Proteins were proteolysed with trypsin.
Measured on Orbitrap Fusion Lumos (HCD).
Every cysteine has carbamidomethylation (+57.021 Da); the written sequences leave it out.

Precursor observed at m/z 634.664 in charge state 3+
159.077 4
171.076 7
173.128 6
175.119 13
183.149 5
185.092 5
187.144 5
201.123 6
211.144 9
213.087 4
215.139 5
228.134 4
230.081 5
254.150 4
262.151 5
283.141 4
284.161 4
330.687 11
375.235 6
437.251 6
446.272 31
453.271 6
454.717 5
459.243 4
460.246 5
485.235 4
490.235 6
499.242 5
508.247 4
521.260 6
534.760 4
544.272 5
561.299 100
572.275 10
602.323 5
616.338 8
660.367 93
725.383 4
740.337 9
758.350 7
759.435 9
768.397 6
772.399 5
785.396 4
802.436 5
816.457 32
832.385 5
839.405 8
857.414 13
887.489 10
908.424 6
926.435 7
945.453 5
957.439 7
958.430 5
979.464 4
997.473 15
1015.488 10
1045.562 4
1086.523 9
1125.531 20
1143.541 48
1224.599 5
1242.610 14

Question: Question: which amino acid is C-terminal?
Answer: Residue: arginine (R).

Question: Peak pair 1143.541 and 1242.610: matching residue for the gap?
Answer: The interval measures 99.069 and matches valine (V), residue mass 99.068.

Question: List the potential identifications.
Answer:
#1 ETAFTHAVSAAGVVN[Deamidated]AISR	0.99

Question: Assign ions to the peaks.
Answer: internal SA = 159.077, internal IS-CO = 173.128, y1 = 175.119, internal IS = 201.123, b2-H2O = 213.087, internal AGV = 228.134, y2 = 262.151, y6²⁺ = 330.687, y3 = 375.235, y4 = 446.272, b10-H2O²⁺ = 499.242, b10²⁺ = 508.247, b11-H2O²⁺ = 534.760, y5-NH3 = 544.272, y5 = 561.299, b12²⁺ = 572.275, y6 = 660.367, b7-H2O = 740.337, b7 = 758.350, y7 = 759.435, y8 = 816.457, b8-H2O = 839.405, b8 = 857.414, y9 = 887.489, b9-H2O = 926.435, b10-H2O = 997.473, b10 = 1015.488, y11 = 1045.562, b11 = 1086.523, b12-H2O = 1125.531, b12 = 1143.541, b13-H2O = 1224.599, b13 = 1242.610

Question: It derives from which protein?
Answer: Protein Wnt-5b (WNT5B, Q9H1J7), residues 113 to 131.